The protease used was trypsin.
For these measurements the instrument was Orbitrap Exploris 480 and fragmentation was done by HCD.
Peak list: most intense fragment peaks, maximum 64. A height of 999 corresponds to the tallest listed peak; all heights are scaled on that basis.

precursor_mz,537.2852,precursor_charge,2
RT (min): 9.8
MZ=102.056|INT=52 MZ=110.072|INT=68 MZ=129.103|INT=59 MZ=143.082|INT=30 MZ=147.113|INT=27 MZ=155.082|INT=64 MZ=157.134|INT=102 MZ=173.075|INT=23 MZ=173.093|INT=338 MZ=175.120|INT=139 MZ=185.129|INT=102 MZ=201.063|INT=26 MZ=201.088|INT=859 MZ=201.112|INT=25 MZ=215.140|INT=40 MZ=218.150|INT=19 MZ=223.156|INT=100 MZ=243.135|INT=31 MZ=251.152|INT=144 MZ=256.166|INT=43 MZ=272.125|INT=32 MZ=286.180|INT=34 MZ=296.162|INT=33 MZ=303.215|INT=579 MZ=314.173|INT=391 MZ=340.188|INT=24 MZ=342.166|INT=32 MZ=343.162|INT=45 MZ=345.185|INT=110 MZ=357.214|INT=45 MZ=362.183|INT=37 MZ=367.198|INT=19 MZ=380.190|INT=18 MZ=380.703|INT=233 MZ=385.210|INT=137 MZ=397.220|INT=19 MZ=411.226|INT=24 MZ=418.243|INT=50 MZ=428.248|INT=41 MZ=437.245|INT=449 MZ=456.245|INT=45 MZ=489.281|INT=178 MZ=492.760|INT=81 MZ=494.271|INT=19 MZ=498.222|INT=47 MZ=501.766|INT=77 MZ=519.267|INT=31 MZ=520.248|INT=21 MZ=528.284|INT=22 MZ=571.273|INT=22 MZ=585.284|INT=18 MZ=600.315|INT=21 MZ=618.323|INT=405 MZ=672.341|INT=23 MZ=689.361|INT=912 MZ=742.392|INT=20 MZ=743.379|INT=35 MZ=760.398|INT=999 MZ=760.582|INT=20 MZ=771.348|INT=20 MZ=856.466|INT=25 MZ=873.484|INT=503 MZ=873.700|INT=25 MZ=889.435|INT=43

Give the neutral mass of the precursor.
By the relation M = (m/z − 1.00728) × 2, M is 1072.556 Da.

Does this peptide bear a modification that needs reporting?
No, nothing to report.

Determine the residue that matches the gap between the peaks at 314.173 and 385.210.
With a residue mass of 71.037, alanine (A) matches the gap of 71.037.

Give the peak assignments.
175.120: y1; 303.215: y2; 418.243: y3; 489.281: y4; 618.323: y5; 689.361: y6; 345.185: y6 2+; 760.398: y7; 380.703: y7 2+; 873.484: y8; 437.245: y8 2+; 501.766: y9 2+; 201.088: b2; 314.173: b3; 385.210: b4; 456.245: b5; 771.348: b8; 600.315: y5-H2O; 672.341: y6-NH3; 742.392: y7-H2O; 743.379: y7-NH3; 492.760: y9-H2O 2+; 296.162: b3-H2O; 367.198: b4-H2O; 173.093: a2; 286.180: a3; 357.214: a4; 528.284: precursor-H2O 2+; 143.082: int. AA; 157.134: int. LA-CO; 185.129: int. LA; 215.140: int. EL-CO; 243.135: int. EL; 256.166: int. LAA; 272.125: int. AAE; 343.162: int. AAEA; 102.056: immonium E

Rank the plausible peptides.
AELAAEADKR, probability 99%